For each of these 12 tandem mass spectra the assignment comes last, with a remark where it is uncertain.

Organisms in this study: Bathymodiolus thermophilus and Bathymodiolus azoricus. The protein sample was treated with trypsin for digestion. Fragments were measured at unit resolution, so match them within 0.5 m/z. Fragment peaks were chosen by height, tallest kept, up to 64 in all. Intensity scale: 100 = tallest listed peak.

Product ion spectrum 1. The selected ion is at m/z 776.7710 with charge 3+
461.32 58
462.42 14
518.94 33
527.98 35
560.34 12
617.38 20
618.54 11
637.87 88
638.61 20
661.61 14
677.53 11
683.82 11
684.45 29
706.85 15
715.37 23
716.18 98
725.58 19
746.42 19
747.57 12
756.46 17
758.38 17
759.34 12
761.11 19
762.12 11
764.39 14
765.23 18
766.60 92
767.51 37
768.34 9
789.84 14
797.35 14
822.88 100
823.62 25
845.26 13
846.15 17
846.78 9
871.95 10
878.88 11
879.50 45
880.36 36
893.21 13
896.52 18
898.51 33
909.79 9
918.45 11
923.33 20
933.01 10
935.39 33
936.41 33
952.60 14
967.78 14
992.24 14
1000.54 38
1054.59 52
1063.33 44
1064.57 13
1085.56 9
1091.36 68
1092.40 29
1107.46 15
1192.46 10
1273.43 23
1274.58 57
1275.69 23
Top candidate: ASGIELIITRPLGGAQLTAN(deam)FGK
Match confidence: very likely, 85%
Mods: deamidation on N20; Observed mass: 2327.291 Da
Assigned peaks:
ion	m/z
b10++	527.98
y13++	637.87
b13++	661.61
b7	684.45
y14++	716.18
b15++	725.58
y15++	766.60
b8	797.35
y16++	822.88
b17++	846.15
y8 or y17++	879.50
b18++	896.52
b9	898.51
y18++	936.41
y19++	1000.54
b10	1054.59
b21++	1063.33
y21++	1085.56
b22++	1091.36
y13	1274.58
y13 isotope	1275.69

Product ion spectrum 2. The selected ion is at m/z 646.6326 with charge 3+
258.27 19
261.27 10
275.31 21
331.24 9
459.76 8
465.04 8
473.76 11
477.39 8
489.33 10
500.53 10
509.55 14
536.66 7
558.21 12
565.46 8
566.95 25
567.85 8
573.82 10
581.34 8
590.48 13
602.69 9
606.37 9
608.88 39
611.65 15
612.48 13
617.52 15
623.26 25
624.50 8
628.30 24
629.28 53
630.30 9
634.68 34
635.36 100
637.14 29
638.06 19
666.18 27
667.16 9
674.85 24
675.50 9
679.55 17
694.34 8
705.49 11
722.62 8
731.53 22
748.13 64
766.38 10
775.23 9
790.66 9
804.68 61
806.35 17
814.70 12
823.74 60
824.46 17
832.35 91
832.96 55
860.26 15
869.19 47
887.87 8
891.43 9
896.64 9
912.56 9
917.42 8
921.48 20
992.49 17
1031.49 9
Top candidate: NSEIHLDHADTDISDQK
Match confidence: near certain, 99%
Mods: none; Observed mass: 1936.876 Da; Termini: one end was not made by the enzyme
Assigned peaks:
ion	m/z
y2	275.31
b3	331.24
b8++	473.76
y4	477.39
b9++	509.55
y14+++	536.66
y10++	565.46
b10++	566.95
b5	581.34
y5	590.48
b11++	617.52
b12++	674.85
y12++	679.55
b6	694.34
y6	705.49
b13-H2O++	722.62
b13++	731.53
y13++	748.13
b14++	775.23
y14++	804.68
y7	806.35
b15++	832.35
y15++	869.19
b16++	896.64
y16++	912.56
y8	921.48
y9	992.49

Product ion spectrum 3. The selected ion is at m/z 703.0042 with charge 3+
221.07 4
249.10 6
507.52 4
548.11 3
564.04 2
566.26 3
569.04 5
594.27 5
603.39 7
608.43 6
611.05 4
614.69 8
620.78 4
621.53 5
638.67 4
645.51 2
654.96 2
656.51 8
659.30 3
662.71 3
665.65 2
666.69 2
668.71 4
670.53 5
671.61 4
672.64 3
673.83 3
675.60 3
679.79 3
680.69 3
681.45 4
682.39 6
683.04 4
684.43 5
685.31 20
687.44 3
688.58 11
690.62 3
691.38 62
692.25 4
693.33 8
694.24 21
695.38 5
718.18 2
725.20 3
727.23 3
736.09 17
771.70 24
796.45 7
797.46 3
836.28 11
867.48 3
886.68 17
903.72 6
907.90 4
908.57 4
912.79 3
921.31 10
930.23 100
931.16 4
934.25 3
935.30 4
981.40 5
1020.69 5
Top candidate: TFSTEAPEQINATTSAAAFK + a sodium ion in place of a proton (+21.982 Da) (site open)
Match confidence: very likely, 90%
Observed mass: 2105.991 Da
Assigned peaks:
ion	m/z
a2	221.07
b2	249.10
b5	566.26
y6	594.27
b11++	620.78
b12++	656.51
y13++	687.44
y14++	736.09
y15++	771.70
y8	796.45
y8 isotope	797.46
b16++ or y16++	836.28
y9	867.48
y17++	886.68
y18-NH3++ or y18-H2O++	921.31
y18++	930.23

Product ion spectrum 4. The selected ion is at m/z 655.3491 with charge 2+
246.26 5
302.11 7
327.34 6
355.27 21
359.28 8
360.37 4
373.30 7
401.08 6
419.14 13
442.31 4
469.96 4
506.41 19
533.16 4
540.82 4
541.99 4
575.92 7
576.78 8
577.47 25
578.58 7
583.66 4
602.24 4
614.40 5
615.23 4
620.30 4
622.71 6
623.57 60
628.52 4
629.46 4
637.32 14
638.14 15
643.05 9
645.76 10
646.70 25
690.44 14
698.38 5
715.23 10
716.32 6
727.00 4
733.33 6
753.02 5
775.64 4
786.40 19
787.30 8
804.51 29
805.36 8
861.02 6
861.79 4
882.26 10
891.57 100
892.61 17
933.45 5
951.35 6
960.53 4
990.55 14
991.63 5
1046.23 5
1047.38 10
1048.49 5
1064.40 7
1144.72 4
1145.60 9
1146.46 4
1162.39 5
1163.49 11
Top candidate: M(ox)N(deam)GVSNIAFLVK
Match confidence: very likely, 85%
Mods: oxidation on M1 and deamidation on N2; Observed mass: 1308.684 Da
Assigned peaks:
ion	m/z
y2	246.26
b3-H2O	302.11
y3	359.28
b4-H2O	401.08
b4	419.14
y4	506.41
y5	577.47
y5 isotope	578.58
b6-H2O	602.24
b6	620.30
precursor-H2O++	646.70
y6	690.44
b7-H2O	715.23
b7	733.33
b8-H2O	786.40
y7 or b8	804.51
y8	891.57
y8 isotope	892.61
b9-H2O	933.45
b9	951.35
y9	990.55
y9 isotope	991.63
b10-NH3 or y10	1047.38
b10	1064.40
y11-H2O	1144.72
b11-H2O or y11-NH3	1145.60
b11	1163.49

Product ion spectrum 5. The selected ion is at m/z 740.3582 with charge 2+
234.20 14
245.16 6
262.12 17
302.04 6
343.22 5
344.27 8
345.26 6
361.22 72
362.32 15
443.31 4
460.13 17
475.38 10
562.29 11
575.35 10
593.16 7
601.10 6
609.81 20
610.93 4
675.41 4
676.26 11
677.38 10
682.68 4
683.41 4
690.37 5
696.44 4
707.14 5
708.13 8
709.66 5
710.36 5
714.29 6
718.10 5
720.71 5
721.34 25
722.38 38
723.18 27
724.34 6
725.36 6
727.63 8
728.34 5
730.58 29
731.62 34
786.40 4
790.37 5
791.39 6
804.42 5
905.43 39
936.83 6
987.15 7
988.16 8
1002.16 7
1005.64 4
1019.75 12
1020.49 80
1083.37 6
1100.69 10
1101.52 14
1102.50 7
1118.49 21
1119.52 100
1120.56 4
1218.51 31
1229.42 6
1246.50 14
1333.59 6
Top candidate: NFVVDN(deam)NNSIQSK
Match confidence: likely, 70%
Other possibilities: NFVVDNN(deam)NSIQSK (long shot, 25%)
The doubt is over which residue is modified.
Observed mass: 1478.702 Da
Assigned peaks (top candidate):
ion	m/z
y2 or a2	234.20
b2-NH3	245.16
b2	262.12
b3-H2O	343.22
b3-NH3 or y3-H2O	344.27
b3	361.22
b4-NH3	443.31
b4	460.13
y4	475.38
y5	562.29
b5	575.35
y11++	609.81
y6	676.26
y12++	683.41
b6	690.37
precursor-H2O++	731.62
b7-H2O	786.40
y7	790.37
b7	804.42
y8	905.43
y9	1020.49
b10-H2O	1100.69
b10-NH3 or y10-H2O	1101.52
b10	1118.49
y10	1119.52
y10 isotope	1120.56
y11	1218.51
b11-NH3	1229.42
b11	1246.50
b12	1333.59

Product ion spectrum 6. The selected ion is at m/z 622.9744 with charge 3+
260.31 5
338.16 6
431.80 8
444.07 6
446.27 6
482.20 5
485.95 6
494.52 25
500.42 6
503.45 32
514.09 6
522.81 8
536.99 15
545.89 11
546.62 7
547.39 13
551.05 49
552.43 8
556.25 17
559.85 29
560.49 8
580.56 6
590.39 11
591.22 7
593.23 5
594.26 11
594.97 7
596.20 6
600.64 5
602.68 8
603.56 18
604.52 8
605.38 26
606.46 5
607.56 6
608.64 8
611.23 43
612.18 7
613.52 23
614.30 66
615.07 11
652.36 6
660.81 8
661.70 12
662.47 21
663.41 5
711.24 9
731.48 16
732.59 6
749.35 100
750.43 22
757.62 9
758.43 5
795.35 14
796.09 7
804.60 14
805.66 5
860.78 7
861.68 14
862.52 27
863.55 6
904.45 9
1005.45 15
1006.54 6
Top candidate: AGEQQDKFTISN(deam)TGELK
Match confidence: near certain, 98%
Mods: deamidation on N12; Observed mass: 1865.901 Da
Assigned peaks:
ion	m/z
y2	260.31
y8++	431.80
y4	446.27
b9-H2O++	494.52
b9++	503.45
y5	547.39
b10-H2O++	551.05
y10++	556.25
b10++	559.85
b11++	603.56
b6-H2O or y11-H2O++	611.23
b12++	660.81
y6	662.47
y6 isotope	663.41
b13++	711.24
y7	749.35
y7 isotope	750.43
b15++	804.60
y8	862.52
y8 isotope	863.55
b8	904.45
b9	1005.45
b9 isotope	1006.54

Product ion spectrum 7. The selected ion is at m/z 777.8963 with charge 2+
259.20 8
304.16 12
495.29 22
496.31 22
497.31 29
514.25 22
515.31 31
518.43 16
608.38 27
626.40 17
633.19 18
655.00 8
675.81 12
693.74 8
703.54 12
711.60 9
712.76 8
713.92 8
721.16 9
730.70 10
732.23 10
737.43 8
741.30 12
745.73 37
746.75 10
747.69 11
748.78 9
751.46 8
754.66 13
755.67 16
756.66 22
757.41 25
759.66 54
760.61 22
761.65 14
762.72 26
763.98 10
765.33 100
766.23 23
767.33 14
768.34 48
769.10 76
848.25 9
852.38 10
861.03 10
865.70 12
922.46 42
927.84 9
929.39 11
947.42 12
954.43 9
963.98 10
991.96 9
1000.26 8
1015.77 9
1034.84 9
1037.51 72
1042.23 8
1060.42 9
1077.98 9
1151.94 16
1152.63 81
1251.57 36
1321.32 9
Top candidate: FGVVDN(deam)GSGILNFSK
Match confidence: near certain, 99%
Mods: deamidation on N6; Observed mass: 1553.778 Da
Assigned peaks:
ion	m/z
b3	304.16
y4	495.29
b5	518.43
y5	608.38
y12++	626.40
b6	633.19
precursor-H2O++	769.10
y8	865.70
y9	922.46
b10-H2O	929.39
b10	947.42
y10	1037.51
b11	1060.42
y11	1152.63
y12	1251.57

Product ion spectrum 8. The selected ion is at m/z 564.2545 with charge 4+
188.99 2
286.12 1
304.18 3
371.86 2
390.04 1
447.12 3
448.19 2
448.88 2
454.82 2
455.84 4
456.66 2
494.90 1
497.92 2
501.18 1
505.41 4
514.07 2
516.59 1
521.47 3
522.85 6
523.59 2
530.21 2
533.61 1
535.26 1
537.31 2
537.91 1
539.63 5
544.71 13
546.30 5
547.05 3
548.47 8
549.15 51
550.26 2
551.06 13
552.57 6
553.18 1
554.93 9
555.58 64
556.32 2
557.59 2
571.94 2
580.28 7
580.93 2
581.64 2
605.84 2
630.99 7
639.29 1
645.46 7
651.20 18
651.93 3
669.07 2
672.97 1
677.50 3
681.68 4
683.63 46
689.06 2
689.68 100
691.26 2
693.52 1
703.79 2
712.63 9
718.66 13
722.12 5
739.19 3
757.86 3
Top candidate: TSN(deam)GSKDSDTTDGTHTNIHHK
Match confidence: very likely, 95%
Mods: deamidation on N3; Observed mass: 2252.989 Da
Assigned peaks:
ion	m/z
b3	304.18
b10++	497.92
b11++	548.47
y10++	580.28
y11++	630.99
y18+++	651.20
y19+++	689.68
b7	691.26
y20+++	718.66

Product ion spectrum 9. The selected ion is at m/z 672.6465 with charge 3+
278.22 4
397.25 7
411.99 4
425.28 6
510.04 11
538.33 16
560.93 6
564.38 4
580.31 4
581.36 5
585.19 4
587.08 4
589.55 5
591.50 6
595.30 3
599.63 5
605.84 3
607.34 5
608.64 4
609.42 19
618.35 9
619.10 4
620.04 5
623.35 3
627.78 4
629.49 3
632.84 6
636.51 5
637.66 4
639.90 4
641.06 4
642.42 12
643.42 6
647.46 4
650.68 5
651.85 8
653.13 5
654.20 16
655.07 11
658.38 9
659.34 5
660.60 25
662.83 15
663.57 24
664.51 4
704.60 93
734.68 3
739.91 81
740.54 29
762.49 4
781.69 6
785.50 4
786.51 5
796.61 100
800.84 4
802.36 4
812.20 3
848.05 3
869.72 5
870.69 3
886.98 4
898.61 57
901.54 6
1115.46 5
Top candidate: GYGFIAGDN(deam)GNQYFVHQK
Match confidence: likely, 70%
Other possibilities: GYGFIAGDNGNQYFVHQ(deam)K (long shot, 15%); GYGFIAGDNGN(deam)QYFVHQK (long shot, 5%)
The doubt is over which residue is modified.
Observed mass: 2014.918 Da
Assigned peaks (top candidate):
ion	m/z
b3	278.22
b4	425.28
b5	538.33
y9++	560.93
b6	609.42
y10++	618.35
y5	658.38
y12++	704.60
y13++	739.91
y14++	796.61
y16++	898.61

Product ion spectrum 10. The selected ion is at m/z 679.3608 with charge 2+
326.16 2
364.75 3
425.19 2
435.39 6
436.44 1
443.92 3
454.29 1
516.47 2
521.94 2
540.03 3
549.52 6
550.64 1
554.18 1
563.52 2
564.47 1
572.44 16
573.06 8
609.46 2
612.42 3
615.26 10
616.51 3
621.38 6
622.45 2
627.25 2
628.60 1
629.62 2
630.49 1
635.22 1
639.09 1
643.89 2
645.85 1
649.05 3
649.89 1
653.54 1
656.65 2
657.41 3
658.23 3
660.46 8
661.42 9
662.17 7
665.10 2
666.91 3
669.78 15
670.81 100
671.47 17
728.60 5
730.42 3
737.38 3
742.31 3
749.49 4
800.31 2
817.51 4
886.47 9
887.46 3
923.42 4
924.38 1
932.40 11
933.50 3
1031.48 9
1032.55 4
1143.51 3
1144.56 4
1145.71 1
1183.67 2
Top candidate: VLIVDSDPQGSAR isolated at M+1
Match confidence: near certain, 99%
Mods: none; Observed mass: 1356.707 Da (M+1 peak)
Assigned peaks:
ion	m/z
b3	326.16
b4	425.19
y11++	573.06
b6-H2O	609.46
y6	615.26
precursor-H2O++	669.78
precursor-NH3++	670.81
y7	730.42
b7	742.31
y8	817.51
y9	932.40
y9 isotope	933.50
y10	1031.48
y10 isotope	1032.55
y11	1144.56
y11 isotope	1145.71

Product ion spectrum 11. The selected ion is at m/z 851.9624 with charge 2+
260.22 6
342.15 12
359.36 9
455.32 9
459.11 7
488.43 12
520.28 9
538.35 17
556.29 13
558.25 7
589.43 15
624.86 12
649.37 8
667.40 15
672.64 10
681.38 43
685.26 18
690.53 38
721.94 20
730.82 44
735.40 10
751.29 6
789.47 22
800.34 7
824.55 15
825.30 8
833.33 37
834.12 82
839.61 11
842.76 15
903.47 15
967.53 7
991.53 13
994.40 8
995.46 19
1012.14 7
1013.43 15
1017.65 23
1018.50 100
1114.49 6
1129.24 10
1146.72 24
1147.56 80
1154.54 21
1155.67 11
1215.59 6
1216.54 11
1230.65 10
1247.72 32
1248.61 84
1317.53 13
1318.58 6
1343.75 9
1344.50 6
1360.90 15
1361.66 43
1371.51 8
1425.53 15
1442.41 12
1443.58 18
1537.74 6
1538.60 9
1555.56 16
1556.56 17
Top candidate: ELVLTEN(deam)NVTTEVLK
Match confidence: near certain, 98%
Mods: deamidation on N7; Observed mass: 1701.910 Da
Assigned peaks:
ion	m/z
y2	260.22
b3	342.15
y3	359.36
b4	455.32
y4	488.43
b5-H2O	538.35
b5	556.29
y5	589.43
y11++	624.86
b6-H2O	667.40
y12++	681.38
b6	685.26
y6	690.53
y13-H2O++	721.94
y13++	730.82
y7	789.47
b7	800.34
precursor-H2O++	842.76
y8	903.47
b9-H2O	995.46
b9	1013.43
y9	1018.50
b10	1114.49
y10	1147.56
b11	1215.59
y11-H2O	1230.65
y11	1248.61
y12-H2O	1343.75
y12	1361.66
b13	1443.58

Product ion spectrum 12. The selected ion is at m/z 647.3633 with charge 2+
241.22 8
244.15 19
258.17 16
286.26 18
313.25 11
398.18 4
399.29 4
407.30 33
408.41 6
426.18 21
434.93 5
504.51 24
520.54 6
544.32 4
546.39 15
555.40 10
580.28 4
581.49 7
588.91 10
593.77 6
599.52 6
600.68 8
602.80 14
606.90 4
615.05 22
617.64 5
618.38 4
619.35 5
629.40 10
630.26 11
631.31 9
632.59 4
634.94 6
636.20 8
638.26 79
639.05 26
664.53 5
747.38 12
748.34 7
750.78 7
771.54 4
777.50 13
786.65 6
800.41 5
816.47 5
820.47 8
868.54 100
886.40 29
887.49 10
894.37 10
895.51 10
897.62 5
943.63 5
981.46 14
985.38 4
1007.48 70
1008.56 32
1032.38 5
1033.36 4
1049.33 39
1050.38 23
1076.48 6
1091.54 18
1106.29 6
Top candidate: WVLM(ox)VQLYPK isolated at M+1
Match confidence: near certain, 99%
Mods: oxidation on M4; Observed mass: 1292.712 Da (M+1 peak)
Assigned peaks:
ion	m/z
y2	244.15
a2	258.17
b2	286.26
b3	399.29
y3	407.30
y3 isotope	408.41
y8++	504.51
b4	546.39
precursor-H2O++	638.26
y6	747.38
y6 isotope	748.34
b7-H2O	868.54
b7	886.40
b7 isotope	887.49
y7	894.37
y8	1007.48
y8 isotope	1008.56
b8-NH3	1032.38
b8-NH3 isotope	1033.36
b8	1049.33
b8 isotope	1050.38